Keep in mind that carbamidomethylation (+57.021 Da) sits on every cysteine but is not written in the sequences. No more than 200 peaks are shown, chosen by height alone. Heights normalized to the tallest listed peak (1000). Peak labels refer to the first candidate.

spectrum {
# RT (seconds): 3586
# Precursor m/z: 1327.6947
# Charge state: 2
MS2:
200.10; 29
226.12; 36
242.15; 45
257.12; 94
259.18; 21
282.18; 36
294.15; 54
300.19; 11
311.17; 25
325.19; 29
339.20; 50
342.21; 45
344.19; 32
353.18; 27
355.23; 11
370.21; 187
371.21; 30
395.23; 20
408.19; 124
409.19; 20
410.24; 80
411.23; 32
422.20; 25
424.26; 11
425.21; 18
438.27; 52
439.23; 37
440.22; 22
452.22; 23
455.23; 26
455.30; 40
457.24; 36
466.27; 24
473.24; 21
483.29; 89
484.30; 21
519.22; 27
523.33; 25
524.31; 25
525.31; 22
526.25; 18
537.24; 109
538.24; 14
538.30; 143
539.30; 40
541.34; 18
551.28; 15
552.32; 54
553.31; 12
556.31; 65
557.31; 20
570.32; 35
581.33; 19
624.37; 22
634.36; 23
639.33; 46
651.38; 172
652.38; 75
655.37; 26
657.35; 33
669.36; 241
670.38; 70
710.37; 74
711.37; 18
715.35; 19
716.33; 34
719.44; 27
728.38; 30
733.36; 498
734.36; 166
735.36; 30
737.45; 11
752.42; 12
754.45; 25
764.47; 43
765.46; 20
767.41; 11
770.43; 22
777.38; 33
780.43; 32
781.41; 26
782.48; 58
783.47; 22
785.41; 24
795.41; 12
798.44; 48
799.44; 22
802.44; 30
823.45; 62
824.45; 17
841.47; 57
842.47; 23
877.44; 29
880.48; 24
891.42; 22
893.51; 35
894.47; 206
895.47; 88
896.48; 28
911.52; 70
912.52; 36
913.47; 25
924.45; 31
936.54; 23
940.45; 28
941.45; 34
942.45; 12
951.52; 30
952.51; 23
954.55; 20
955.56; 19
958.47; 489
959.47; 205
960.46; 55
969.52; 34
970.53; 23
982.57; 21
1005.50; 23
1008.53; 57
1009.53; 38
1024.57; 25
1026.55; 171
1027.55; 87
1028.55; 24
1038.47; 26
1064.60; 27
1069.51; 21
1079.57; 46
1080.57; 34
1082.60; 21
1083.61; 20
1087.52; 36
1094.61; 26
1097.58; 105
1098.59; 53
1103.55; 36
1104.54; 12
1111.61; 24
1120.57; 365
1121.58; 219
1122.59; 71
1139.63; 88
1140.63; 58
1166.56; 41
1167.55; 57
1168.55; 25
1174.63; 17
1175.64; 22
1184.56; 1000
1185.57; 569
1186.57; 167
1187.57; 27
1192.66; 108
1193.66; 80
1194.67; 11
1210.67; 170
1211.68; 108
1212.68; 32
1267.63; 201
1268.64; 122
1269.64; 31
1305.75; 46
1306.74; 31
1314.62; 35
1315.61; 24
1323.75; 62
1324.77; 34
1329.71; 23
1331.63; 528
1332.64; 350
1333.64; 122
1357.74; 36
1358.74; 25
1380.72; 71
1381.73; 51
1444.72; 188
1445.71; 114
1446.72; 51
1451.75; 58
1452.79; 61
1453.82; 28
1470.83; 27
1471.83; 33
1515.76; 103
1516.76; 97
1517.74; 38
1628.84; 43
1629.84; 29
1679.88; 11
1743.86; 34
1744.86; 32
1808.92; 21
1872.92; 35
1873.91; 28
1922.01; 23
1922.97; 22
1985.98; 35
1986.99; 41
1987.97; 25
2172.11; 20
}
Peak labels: 294.15 = y2 +M[Oxidation]K, 408.19 = y3 +N, 537.24 = y4 +E, 733.36 = y6 +PV, 958.47 = y8 +PQ, 1087.52 = y9 +E, 1184.56 = y10 +P, 1331.63 = y11 +F, 1444.72 = y12 +L, 1515.76 = y13 +A, 1628.84 = y14 +L, 1743.86 = y15 +D, 1872.92 = y16 +E, 1985.98 = y17 +L, 2172.11 = y19 +SV, 242.15 = b3 +IGA, 370.21 = b4 +Q, 483.29 = b5 +L, 570.32 = b6 +S, 782.48 = b8 +VL, 911.52 = b9 +E, 1026.55 = b10 +D, 1139.63 = b11 +L, 1210.67 = b12 +A, 1323.75 = b13 +L, 1470.83 = b14 +F, 1922.01 = b18, 344.19 = y3-CH4SO, 473.24 = y4-CH4SO, 519.22 = y4-H2O, 715.35 = y6-H2O, 716.33 = y6-NH3, 894.47 = y8-CH4SO, 940.45 = y8-H2O, 941.45 = y8-NH3, 1069.51 = y9-H2O, 1120.57 = y10-CH4SO, 1166.56 = y10-H2O, 1167.55 = y10-NH3, 1267.63 = y11-CH4SO, 1314.62 = y11-NH3, 1380.72 = y12-CH4SO, 1451.75 = y13-CH4SO, 1808.92 = y16-CH4SO, 353.18 = b4-NH3, 466.27 = b5-NH3, 552.32 = b6-H2O, 651.38 = b7-H2O, 764.47 = b8-H2O, 765.46 = b8-NH3, 893.51 = b9-H2O, 1008.53 = b10-H2O, 1192.66 = b12-H2O, 1305.75 = b13-H2O, 1679.88 = b16-NH3, 342.21 = a4, 455.30 = a5, 200.10 = int. AQ, 226.12 = int. PQ, 257.12 = int. GAQ, 282.18 = int. LSV-H2O, 300.19 = int. LSV, 325.19 = int. QPV, 440.22 = int. PVEN, 452.22 = int. PEPQ, 371.21 = b4 isotope, 409.19 = y3 isotope, 484.30 = b5 isotope, 538.24 = y4 isotope, 652.38 = b7-H2O isotope, 734.36 = y6 isotope, 735.36 = y6 2nd isotope, 895.47 = y8-CH4SO isotope, 912.52 = b9 isotope, 942.45 = y8-NH3 isotope, 959.47 = y8 isotope, 1009.53 = b10-H2O isotope, 1027.55 = b10 isotope, 1028.55 = b10 2nd isotope, 1121.58 = y10-CH4SO isotope, 1122.59 = y10-CH4SO 2nd isotope, 1140.63 = b11 isotope, 1168.55 = y10-NH3 isotope, 1185.57 = y10 isotope, 1186.57 = y10 2nd isotope, 1187.57 = y10 3rd isotope, 1193.66 = b12-H2O isotope, 1211.68 = b12 isotope, 1212.68 = b12 2nd isotope, 1268.64 = y11-CH4SO isotope, 1269.64 = y11-CH4SO 2nd isotope, 1315.61 = y11-NH3 isotope, 1332.64 = y11 isotope, 1333.64 = y11 2nd isotope, 1381.73 = y12-CH4SO isotope, 1445.71 = y12 isotope, 1446.72 = y12 2nd isotope, 1471.83 = b14 isotope, 1516.76 = y13 isotope, 1629.84 = y14 isotope, 1744.86 = y15 isotope, 1986.99 = y17 isotope
Peptide call: IGAQLSVLEDLALFPEPQPVENM[Oxidation]K (0.99)
Modified residues: oxidation on M23; Calculated monoisotopic mass: 2653.3673 Da; Matched intensity: 75%; From protein: Semaphorin-4F (SEMA4F, O95754); Residues: 468-491; Residues whose order the peaks leave open: I1-A3, P17-Q18, P19-V20, M23-K24

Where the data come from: Taxonomy: Homo sapiens. Protease used: trypsin. Fragmentation type: HCD.